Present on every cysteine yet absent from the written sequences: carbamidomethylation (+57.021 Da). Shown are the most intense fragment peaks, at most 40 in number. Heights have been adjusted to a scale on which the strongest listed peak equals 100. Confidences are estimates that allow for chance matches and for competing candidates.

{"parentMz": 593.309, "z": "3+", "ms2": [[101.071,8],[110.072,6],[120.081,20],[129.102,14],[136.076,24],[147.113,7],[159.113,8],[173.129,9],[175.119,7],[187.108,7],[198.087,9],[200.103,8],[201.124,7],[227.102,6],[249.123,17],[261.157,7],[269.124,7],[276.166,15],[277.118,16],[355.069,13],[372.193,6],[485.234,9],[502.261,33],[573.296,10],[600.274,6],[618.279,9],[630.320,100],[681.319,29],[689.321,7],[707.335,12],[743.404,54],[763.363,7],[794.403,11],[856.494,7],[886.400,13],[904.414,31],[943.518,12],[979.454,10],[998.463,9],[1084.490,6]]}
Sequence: QASVSYAQSLLGAPETR
Reliability: firm, 99%
Calculated mass: 1776.9006 Da
Backbone bonds with an ion: 10 of 16
Source protein: Mitochondrial-processing peptidase subunit beta (uqcrc1, Q6PBH6)
Protein's organism: Danio rerio
Precursor neutral mass: 1776.905 Da
Cleavage: one end was not made by the enzyme
Residues the ladder does not order: Q1-A2, S3-A7, P14-E15
Marked peaks: 630.320 is y6, 743.404 is y7, 502.261 is y4, 904.414 is b9-H2O, 136.076 is immonium Y, 276.166 is y2, 707.335 is b7, 943.518 is y9, 573.296 is y5, 485.234 is y4-NH3, 173.129 is internal-SL-CO, 159.113 is internal-SV-CO, 200.103 is b2, 101.071 is a1, 187.108 is internal-SV, 689.321 is b7-H2O, 175.119 is y1, 856.494 is y8, 269.124 is b3-H2O, 201.124 is internal-SL, 227.102 is internal-PE

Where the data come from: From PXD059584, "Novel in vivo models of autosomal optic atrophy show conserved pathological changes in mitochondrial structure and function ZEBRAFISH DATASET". The sample was prepared from Danio rerio. Experimental condition: material: larval heads. Digestion was done with trypsin. Instrument used: Q Exactive. Fragment m/z values are singly charged equivalents where a charge could be assigned, and as recorded otherwise.